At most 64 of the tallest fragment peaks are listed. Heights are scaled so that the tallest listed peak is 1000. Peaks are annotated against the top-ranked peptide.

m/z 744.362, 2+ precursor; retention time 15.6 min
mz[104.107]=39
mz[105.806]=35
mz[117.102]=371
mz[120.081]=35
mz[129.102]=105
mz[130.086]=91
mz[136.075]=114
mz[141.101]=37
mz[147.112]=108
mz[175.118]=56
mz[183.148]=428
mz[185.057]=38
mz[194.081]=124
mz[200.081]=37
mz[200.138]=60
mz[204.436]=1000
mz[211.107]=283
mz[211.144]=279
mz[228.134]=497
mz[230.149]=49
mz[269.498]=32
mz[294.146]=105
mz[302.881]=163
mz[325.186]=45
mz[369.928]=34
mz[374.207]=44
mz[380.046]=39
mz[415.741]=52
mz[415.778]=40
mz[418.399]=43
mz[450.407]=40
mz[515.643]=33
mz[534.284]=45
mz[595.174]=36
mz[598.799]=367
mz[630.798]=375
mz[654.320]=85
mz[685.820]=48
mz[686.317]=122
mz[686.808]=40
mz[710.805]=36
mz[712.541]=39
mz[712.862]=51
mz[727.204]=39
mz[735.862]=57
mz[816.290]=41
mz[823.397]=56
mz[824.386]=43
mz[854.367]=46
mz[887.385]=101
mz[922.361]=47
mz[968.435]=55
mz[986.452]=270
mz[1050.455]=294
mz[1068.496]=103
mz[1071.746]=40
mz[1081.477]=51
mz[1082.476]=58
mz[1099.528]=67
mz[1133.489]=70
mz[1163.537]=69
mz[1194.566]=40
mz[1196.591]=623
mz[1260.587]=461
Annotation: y1 at 147.112; y2 at 294.146; y8 at 887.385; y9 at 1050.455; y10 at 1163.537; y11 at 1260.587; y11^2 at 630.798; b2 at 228.134; b3 at 325.186; b10 at 1081.477; b11 at 1194.566; y1-H2O at 129.102; y1-NH3 at 130.086; y2-CH4SO at 230.149; y9-CH4SO at 986.452; y10-CH4SO at 1099.528; y11-CH4SO at 1196.591; y11-CH4SO^2 at 598.799; y12-H2O^2 at 685.820; y12-NH3^2 at 686.317; b2-NH3 at 211.107; a2 at 200.138; internal PIY at 374.207; imm. Y at 136.075; b10+i at 1082.476
Hits:
1. VQPIYGGTNEIM[Oxidation]K and a sodium ion in place of a proton (+21.982 Da), position not fixed by the fragments (prob. 90%)
Source protein: Long-chain specific acyl-CoA dehydrogenase, mitochondrial (Acadl, P51174); Organism: Mus musculus

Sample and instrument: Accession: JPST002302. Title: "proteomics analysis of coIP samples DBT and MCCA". Sample source (organism): Mus musculus. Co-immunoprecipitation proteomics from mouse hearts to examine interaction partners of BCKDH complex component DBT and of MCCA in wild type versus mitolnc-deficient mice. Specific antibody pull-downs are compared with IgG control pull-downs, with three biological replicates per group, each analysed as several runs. Conditions of this sample: treatment: anti-MCCA antibody pull-down. Protease: trypsin. The measurements used Q Exactive as the mass spectrometer and HCD for fragmentation.